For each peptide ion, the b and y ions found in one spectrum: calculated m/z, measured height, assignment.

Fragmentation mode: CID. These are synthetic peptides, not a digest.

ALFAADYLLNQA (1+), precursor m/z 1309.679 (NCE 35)
558.325 | 2 y5
589.298 | 1 b6
721.388 | 4 y6
752.361 | 12 b7
836.415 | 2 y7
865.445 | 41 b8
907.452 | 8 y8
978.529 | 55 b9
1092.572 | 27 b10
1125.557 | 3 y10
1220.631 | 100 b11
1238.642 | 2 y11

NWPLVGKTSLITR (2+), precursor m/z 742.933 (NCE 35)
301.130 | 2 b2
389.251 | 1 y3
398.182 | 1 b3
487.803 | 3 y9++
589.367 | 3 y5
592.872 | 100 y11++
610.335 | 3 b5
667.356 | 1 b6
685.911 | 7 y12++
690.414 | 9 y6
818.509 | 3 y7
875.531 | 23 y8
974.599 | 7 y9
1087.683 | 4 y10
1096.615 | 2 b10
1184.736 | 25 y11

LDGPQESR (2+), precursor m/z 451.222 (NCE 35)
175.119 | 9 y1
229.118 | 38 b2
262.151 | 34 y2
286.140 | 9 b3
308.656 | 16 y5++
337.167 | 78 y6++
391.194 | 28 y3
394.680 | 16 y7++
511.251 | 6 b5
519.252 | 6 y4
616.305 | 16 y5
640.294 | 9 b6
673.326 | 100 y6
788.353 | 19 y7

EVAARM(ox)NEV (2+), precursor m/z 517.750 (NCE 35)
229.118 | 2 b2
368.176 | 2 y6++
371.193 | 3 b4
403.695 | 6 y7++
459.211 | 31 b8++
508.207 | 100 y4
664.308 | 7 y5
735.345 | 2 y6
788.372 | 2 b7
806.383 | 6 y7
917.415 | 3 b8

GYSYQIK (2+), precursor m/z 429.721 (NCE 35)
221.092 | 30 b2
308.124 | 6 b3
401.211 | 6 y6++
551.319 | 12 y4
638.351 | 100 y5
712.330 | 6 b6